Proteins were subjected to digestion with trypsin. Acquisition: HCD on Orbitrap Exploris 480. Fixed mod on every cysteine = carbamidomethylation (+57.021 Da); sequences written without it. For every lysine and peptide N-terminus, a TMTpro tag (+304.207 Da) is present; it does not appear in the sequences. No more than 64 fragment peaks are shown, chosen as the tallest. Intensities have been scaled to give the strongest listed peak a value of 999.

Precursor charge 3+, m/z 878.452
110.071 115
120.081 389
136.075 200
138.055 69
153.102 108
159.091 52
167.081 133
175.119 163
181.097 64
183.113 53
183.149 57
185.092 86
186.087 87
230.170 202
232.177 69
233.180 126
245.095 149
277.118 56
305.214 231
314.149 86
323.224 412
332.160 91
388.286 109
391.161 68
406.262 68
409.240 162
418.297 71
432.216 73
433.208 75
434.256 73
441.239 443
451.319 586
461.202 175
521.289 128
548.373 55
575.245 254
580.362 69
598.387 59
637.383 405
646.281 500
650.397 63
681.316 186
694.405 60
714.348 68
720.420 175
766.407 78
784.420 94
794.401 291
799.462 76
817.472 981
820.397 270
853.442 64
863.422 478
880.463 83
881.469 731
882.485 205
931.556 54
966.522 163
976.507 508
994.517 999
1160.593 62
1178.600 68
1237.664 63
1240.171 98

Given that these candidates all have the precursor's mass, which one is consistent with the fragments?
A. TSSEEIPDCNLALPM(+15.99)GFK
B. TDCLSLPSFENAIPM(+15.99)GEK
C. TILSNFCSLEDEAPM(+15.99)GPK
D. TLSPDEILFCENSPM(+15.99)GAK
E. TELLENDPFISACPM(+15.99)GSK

Answer: B
The number of matched b and y ions is 3 for A, 12 for B, 3 for C, 2 for D and 2 for E.

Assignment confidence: 99%
Peak identities:
mz,ion
120.08,imm. F
167.08,int(PS-H2O)
185.09,int(PS)
186.09,int(NA)
245.10,int(PM(+15.99))
277.12,int(FE)
305.21,tag ion
314.15,int(PSF-H2O)
332.16,int(PSF)
391.16,int(FEN)
406.26,b1
409.24,y5-CH4SO(2+)
441.24,y5(2+)
451.32,y1
461.20,int(PSFE)
521.29,b2
575.25,int(PSFEN)
580.36,y2
637.38,y3
646.28,int(PSFENA)
681.32,b3
720.42,y4-CH4SO
766.41,y4-H2O
784.42,y4
794.40,b4
817.47,y5-CH4SO
863.42,b5-H2O
881.47,y5
966.52,a6
976.51,b6-H2O
994.52,b6
1160.59,b8-H2O
1178.60,b8